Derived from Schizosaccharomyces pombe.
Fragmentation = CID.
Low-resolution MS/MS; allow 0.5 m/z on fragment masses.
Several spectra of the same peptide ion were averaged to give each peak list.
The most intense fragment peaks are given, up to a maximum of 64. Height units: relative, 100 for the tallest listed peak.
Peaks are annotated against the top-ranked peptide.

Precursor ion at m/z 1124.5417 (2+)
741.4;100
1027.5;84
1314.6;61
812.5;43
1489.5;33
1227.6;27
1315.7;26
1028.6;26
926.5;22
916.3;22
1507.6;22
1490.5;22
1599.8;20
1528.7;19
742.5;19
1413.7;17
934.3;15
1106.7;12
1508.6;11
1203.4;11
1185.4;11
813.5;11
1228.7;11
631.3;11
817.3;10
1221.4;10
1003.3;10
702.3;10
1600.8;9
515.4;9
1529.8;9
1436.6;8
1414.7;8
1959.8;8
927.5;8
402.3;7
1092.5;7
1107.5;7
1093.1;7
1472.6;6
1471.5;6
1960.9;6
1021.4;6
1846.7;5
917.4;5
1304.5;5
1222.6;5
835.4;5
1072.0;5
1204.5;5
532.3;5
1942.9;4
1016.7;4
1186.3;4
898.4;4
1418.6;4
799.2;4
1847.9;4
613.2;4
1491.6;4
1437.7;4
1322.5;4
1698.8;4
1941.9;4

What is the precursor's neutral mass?
2247.069 Da; that is (m/z − 1.00728) times 2.

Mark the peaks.
y4 (402.3); y5 +I (515.4); y7 +PE (741.4); y8 +A (812.5); y9 +N (926.5); y10 +T (1027.5); y12 +SI (1227.6); y13 +S (1314.6); y14 +V (1413.7); y15 +D (1528.7); y16 +A (1599.8); y17 +V (1698.8); y20^2 +GM(ox)E (1016.7); b8 (835.4); b9 +V (934.3); b10 +S (1021.4); b12 +SI (1221.4); b13 +T (1322.5); b14 +N (1436.6); b15 +A (1507.6); b18 +PEI (1846.7); b19 +L (1959.8); b6-18 (631.3); b7-18 (702.3); b8-18 (817.3); b9-18 (916.3); b10-18 (1003.3); b12-18 (1203.4); b13-18 (1304.5); b14-18 (1418.6); b15-18 (1489.5); b19-18 (1941.9); y7 iso1 (742.5); y8 iso1 (813.5); b9-18 iso1 (917.4); y9 iso1 (927.5); y10 iso1 (1028.6); b12 iso1 (1222.6); y12 iso1 (1228.7); y13 iso1 (1315.7); y14 iso1 (1414.7); b14 iso1 (1437.7); b15-18 iso1 (1490.5); b15 iso1 (1508.6); y15 iso1 (1529.8); y16 iso1 (1600.8); b19 iso1 (1960.9)

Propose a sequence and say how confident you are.
ESGM(ox)EVADVSSITNAPEILGGR (very high)